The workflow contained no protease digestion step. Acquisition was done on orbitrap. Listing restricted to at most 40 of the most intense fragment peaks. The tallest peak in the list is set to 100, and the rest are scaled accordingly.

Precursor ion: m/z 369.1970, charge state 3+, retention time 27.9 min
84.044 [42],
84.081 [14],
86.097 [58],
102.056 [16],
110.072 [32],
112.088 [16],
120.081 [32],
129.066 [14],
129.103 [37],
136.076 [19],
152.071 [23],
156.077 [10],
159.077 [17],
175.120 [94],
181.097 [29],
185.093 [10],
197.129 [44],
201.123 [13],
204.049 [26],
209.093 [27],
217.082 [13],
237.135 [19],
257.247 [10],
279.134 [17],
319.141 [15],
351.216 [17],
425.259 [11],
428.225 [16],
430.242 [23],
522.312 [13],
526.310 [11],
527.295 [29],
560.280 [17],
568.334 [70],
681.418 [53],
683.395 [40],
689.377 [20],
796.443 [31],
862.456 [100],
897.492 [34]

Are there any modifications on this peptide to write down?
Yes. Modification list: cyclisation to pyroglutamate on the N-terminus.

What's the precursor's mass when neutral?
Result 1104.569 Da; calc: (m/z − 1.00728) × 3.

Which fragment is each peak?
y1 +R 175.12
y5 568.33
y6 +L 681.42
y7 +D 796.44
y8 +T 897.49
b2 +(pyro)-QP 209.09
a1 84.04
a2 181.10
int(GA) 129.07
int(TD) 217.08
immonium K-NH3 84.08
immonium L/I 86.10
immonium H 110.07
immonium R-NH3 112.09

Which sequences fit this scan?
- (pyro)-QPTDLGAHKR | almost certain, 99%

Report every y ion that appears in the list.
y1, y5, y6, y7 and y8.

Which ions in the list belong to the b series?
b2.

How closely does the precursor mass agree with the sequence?
Error in ppm: +1.4 (calculated m/z 369.1965).